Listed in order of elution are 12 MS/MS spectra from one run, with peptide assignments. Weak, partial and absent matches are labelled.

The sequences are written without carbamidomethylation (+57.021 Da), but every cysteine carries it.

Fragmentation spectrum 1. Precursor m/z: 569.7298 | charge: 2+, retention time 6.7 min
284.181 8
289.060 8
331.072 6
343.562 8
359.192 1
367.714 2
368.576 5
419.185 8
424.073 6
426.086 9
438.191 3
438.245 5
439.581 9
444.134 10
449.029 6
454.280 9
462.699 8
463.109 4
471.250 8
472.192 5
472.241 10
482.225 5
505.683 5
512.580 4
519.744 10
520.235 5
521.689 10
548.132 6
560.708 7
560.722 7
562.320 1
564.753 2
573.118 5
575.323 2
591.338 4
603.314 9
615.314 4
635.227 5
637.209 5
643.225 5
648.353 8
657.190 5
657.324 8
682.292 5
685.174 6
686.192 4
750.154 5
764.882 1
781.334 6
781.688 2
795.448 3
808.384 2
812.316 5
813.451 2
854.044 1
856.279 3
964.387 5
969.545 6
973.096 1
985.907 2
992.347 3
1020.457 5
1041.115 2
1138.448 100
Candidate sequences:
1) SY(ph)CGHGIHK | 0.85
Modifications: phosphorylation on Y2
Chemical formula: C45H68N15O16PS
Calculated monoisotopic mass: 1137.4427 Da
Matched intensity: 38%
Bonds covered: 5 of 8
Peaks accounted for: 454.280 = y4, 591.338 = y5, 648.353 = y6, 808.384 = y7, 331.072 = b2, 548.132 = b4, 685.174 = b5, 992.347 = b8, 463.109 = a3, 657.190 = a5, 560.722 = precursor-H2O++, 1138.448 = precursor

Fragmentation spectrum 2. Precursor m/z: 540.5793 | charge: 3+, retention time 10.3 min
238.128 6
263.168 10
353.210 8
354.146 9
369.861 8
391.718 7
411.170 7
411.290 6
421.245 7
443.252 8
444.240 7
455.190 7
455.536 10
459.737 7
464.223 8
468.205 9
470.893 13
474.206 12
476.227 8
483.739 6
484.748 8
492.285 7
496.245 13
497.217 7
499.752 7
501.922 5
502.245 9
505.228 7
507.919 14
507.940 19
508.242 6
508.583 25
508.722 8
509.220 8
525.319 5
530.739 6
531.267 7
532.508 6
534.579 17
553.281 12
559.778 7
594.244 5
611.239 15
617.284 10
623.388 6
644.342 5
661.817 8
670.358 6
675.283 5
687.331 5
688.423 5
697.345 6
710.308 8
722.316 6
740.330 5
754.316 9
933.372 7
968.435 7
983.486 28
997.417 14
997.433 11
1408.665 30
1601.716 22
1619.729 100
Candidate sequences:
1) LSGEHSESST(ph)PRPR | 0.55
2) LSGEHSES(ph)STPRPR | 0.25
3) LSGEHSESS(ph)TPRPR | 0.15
The fragments leave the site open.
Peaks accounted for (first sequence): 525.319 = y4, 263.168 = y4++, 505.228 = y8++, 617.284 = y10++, 710.308 = y12++, 740.330 = b7, 391.718 = y7-H3PO4++, 499.752 = y9-H3PO4++, 1408.665 = y13-H3PO4, 722.316 = b7-H2O, 997.417 = b10-H3PO4, 507.919 = precursor-H3PO4+++, 534.579 = precursor-H2O+++, 1619.729 = precursor, 354.146 = internal-EHS

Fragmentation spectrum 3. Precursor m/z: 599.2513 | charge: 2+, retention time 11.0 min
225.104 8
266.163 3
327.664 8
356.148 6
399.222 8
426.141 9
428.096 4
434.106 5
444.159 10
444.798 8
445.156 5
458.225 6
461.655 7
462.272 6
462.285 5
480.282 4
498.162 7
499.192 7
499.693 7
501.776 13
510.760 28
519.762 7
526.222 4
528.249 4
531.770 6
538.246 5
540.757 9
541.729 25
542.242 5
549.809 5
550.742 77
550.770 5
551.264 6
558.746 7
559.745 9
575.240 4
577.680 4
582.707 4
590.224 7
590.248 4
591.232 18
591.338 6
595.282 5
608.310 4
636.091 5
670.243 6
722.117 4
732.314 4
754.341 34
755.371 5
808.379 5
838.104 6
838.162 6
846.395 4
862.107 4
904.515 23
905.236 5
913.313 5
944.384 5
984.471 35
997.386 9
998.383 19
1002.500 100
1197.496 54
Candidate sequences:
1) TVY(ph)PEEHSR | 0.90
Modifications: phosphorylation on Y3
Chemical formula: C48H73N14O20P
Calculated monoisotopic mass: 1196.4863 Da
Matched intensity: 20%
Bonds covered: 3 of 8
Peaks accounted for: 528.249 = y4, 754.341 = y6, 997.386 = y7, 499.192 = y7++, 444.159 = b3, 670.243 = b5, 426.141 = b3-H2O, 590.248 = precursor-H2O++, 1197.496 = precursor, 499.693 = y7++ isotope

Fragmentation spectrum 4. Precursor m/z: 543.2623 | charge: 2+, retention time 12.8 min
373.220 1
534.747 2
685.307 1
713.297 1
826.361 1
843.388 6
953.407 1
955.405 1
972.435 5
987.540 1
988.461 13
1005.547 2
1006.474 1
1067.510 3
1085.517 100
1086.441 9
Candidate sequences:
1) IEY(ph)ARPTR | 0.90
Modifications: phosphorylation on Y3
Chemical formula: C44H73N14O16P
Calculated monoisotopic mass: 1084.5067 Da
Matched intensity: 80%
Bonds covered: 3 of 7
Peaks accounted for: 373.220 = y3, 843.388 = y6, 972.435 = y7, 713.297 = b5, 826.361 = y6-NH3, 955.405 = y7-NH3, 685.307 = a5, 534.747 = precursor-NH3++, 1085.517 = precursor

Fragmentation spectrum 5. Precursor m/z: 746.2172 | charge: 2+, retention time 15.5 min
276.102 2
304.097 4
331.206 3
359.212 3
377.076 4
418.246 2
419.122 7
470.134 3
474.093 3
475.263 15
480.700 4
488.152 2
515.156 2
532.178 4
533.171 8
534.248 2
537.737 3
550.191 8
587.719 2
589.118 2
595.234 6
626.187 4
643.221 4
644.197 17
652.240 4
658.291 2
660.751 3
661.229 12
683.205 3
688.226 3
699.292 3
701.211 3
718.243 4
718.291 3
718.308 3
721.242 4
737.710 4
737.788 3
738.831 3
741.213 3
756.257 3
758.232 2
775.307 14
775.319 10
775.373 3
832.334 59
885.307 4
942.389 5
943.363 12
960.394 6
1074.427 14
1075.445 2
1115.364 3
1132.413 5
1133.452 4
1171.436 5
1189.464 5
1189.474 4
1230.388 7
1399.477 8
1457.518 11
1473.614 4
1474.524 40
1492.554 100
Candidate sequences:
1) KVMDS(ph)DEDDDY(ph) | 0.90
Modifications: phosphorylation on S5 and phosphorylation on Y11
Chemical formula: C53H80N12O32P2S
Calculated monoisotopic mass: 1490.4198 Da
Matched intensity: 7%
Bonds covered: 4 of 10
Peaks accounted for: 377.076 = y2, 359.212 = b3, 885.307 = b7, 1115.364 = b9, 1230.388 = b10, 474.093 = y3-H2O, 589.118 = y4-H2O, 658.291 = b6-H3PO4, 1132.413 = b10-H3PO4, 737.710 = precursor-NH3++

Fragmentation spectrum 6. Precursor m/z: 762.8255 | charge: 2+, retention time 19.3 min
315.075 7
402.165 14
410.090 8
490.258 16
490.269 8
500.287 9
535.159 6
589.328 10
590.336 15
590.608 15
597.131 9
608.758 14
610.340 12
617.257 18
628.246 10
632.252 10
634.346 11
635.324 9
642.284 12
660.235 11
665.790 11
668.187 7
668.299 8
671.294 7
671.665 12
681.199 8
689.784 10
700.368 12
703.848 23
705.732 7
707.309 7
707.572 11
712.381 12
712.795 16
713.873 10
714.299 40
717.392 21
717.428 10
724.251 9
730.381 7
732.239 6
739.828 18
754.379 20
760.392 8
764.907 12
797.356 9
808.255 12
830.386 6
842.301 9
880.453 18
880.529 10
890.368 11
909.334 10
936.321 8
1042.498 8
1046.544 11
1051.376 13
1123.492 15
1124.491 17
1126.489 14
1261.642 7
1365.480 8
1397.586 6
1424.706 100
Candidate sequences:
1) GADSAY(ph)YQVGQTGK | 0.85
Modifications: phosphorylation on Y6
Chemical formula: C62H94N17O26P
Calculated monoisotopic mass: 1523.6294 Da
Matched intensity: 18%
Bonds covered: 5 of 13
Peaks accounted for: 490.258 = y5, 589.328 = y6, 717.392 = y7, 880.453 = y8, 1123.492 = y9, 402.165 = b5, 808.255 = b7, 936.321 = b8, 700.368 = y7-NH3, 689.784 = y12-H2O++, 1124.491 = y9 isotope

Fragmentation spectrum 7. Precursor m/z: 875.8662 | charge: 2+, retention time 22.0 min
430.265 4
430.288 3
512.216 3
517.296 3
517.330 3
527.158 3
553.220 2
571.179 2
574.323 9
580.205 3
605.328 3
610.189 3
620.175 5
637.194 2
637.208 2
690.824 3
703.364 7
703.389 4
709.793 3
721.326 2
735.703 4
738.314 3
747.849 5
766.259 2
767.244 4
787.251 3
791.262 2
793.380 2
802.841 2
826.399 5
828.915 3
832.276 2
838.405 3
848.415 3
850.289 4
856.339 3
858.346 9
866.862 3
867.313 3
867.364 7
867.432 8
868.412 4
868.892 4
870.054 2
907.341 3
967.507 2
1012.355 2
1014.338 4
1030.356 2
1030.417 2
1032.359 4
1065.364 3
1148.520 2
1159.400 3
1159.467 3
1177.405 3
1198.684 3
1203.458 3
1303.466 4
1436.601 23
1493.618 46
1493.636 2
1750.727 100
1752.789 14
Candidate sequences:
1) EQGPY(ph)ETYEGSPVSK | 0.85
Modifications: phosphorylation on Y5
Chemical formula: C73H108N17O31P
Calculated monoisotopic mass: 1749.7135 Da
Matched intensity: 60%
Bonds covered: 6 of 14
Peaks accounted for: 430.265 = y4, 517.296 = y5, 574.323 = y6, 703.364 = y7, 1436.601 = y12, 1493.618 = y13, 1177.405 = b9, 848.415 = y8-H2O, 709.793 = y12-H2O++, 738.314 = y13-H2O++, 802.841 = y14-NH3++, 637.208 = b5-H2O, 1030.356 = b8-H2O, 1159.400 = b9-H2O, 1303.466 = b11-H2O, 866.862 = precursor-H2O++, 867.364 = precursor-NH3++, 1750.727 = precursor, 571.179 = internal-PY(ph)ET, 637.194 = internal-Y(ph)ETY

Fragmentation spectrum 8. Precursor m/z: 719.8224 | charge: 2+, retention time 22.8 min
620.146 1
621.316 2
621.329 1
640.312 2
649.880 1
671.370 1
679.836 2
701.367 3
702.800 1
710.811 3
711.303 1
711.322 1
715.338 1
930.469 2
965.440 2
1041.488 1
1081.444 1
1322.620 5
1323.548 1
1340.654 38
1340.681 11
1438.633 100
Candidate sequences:
1) RGES(ph)LDNLDSPR | 0.50
2) RGESLDNLDS(ph)PR | 0.10
The fragments leave the site open.
Peaks accounted for (first sequence): 701.367 = y6, 640.312 = b6-H3PO4, 710.811 = precursor-H2O++, 711.303 = precursor-NH3++, 1438.633 = precursor

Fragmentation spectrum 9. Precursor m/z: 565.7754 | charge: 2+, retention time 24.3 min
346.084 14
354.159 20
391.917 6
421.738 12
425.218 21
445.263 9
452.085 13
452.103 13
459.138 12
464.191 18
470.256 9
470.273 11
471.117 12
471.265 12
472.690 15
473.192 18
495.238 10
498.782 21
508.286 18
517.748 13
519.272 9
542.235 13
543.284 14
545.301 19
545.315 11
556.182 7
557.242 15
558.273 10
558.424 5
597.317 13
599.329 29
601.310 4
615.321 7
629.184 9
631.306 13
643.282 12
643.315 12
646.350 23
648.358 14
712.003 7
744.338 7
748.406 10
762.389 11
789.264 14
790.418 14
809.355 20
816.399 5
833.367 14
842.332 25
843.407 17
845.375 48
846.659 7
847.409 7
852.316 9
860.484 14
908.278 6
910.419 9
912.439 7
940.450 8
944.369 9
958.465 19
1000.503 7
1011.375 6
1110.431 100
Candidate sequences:
1) TALTTTISS(ph)R | 0.65
2) TALTTTIS(ph)SR | 0.35
The fragments leave the site open.
Peaks accounted for (first sequence): 542.235 = y4, 643.282 = y5, 744.338 = y6, 845.375 = y7, 958.465 = y8, 545.301 = y5-H3PO4, 646.350 = y6-H3PO4, 860.484 = y8-H3PO4, 940.450 = y8-H2O, 470.256 = b5-H2O

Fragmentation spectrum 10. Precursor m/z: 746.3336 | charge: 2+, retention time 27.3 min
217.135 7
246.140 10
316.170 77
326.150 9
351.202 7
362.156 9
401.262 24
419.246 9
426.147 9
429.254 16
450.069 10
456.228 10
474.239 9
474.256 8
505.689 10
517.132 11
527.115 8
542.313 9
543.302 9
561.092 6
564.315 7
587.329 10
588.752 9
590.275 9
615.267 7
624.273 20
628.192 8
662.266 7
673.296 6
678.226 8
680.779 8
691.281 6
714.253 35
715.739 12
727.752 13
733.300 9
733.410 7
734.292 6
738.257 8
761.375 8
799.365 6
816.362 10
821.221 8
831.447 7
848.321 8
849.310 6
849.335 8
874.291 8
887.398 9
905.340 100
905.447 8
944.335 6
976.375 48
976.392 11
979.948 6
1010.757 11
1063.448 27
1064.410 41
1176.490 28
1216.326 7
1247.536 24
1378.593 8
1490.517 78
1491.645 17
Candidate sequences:
1) IMAISAGDAY(ph)ASNK | 0.99
Modifications: phosphorylation on Y10
Chemical formula: C60H99N16O24PS
Calculated monoisotopic mass: 1490.6476 Da
Matched intensity: 43%
Bonds covered: 9 of 13
Peaks accounted for: 662.266 = y5, 733.300 = y6, 848.321 = y7, 905.340 = y8, 976.375 = y9, 1176.490 = y11, 588.752 = y11++, 1247.536 = y12, 624.273 = y12++, 1378.593 = y13, 316.170 = b3, 429.254 = b4, 587.329 = b6, 615.267 = y12-H2O++, 680.779 = y13-H2O++, 217.135 = a2, 401.262 = a4

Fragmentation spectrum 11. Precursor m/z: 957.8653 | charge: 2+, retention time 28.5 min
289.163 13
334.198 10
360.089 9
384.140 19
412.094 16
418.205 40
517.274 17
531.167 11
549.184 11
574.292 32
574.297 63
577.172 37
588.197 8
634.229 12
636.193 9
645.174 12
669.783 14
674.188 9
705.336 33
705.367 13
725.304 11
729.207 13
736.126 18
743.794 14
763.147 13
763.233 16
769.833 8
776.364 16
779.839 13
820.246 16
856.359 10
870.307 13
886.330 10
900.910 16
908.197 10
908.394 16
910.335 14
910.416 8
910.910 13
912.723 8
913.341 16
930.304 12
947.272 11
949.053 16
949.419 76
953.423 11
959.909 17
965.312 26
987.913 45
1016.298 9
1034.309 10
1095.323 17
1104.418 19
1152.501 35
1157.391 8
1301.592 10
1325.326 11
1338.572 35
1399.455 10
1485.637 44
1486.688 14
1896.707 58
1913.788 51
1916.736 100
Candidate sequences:
1) Y(ph)DAFGEDSSSAMGVENR | 0.98
Modifications: phosphorylation on Y1
Chemical formula: C75H112N21O34PS
Calculated monoisotopic mass: 1913.7139 Da
Matched intensity: 29%
Bonds covered: 9 of 16
Peaks accounted for: 289.163 = y2, 418.205 = y3, 517.274 = y4, 574.292 = y5, 705.336 = y6, 776.364 = y7, 1152.501 = y11, 1338.572 = y13, 669.783 = y13++, 1485.637 = y14, 577.172 = b4, 763.233 = b6, 769.833 = y15-H2O++, 412.094 = b3-H2O, 947.272 = b8-H2O, 1034.309 = b9-H2O

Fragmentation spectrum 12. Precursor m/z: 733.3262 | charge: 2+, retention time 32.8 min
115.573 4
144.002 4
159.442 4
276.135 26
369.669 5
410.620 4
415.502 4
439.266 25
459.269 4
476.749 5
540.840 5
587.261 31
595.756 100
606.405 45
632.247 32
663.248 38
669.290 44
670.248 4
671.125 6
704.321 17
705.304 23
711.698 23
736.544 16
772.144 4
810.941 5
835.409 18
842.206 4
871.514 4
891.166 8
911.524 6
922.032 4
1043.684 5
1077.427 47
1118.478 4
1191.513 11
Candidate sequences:
1) AGFLY(ph)TGEGDTVR | 0.90
Modifications: phosphorylation on Y5
Chemical formula: C61H93N16O24P
Calculated monoisotopic mass: 1464.6286 Da
Matched intensity: 42%
Bonds covered: 4 of 12
Peaks accounted for: 1077.427 = y9, 595.756 = y10++, 669.290 = y11++, 276.135 = b3, 632.247 = b5

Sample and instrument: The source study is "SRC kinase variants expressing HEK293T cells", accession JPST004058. The biological source of the sample is Homo sapiens. The sample: strain: HEK293T; material: cell lysate; extract: TiO2 phosphopeptide enrichment. The digestion used trypsin.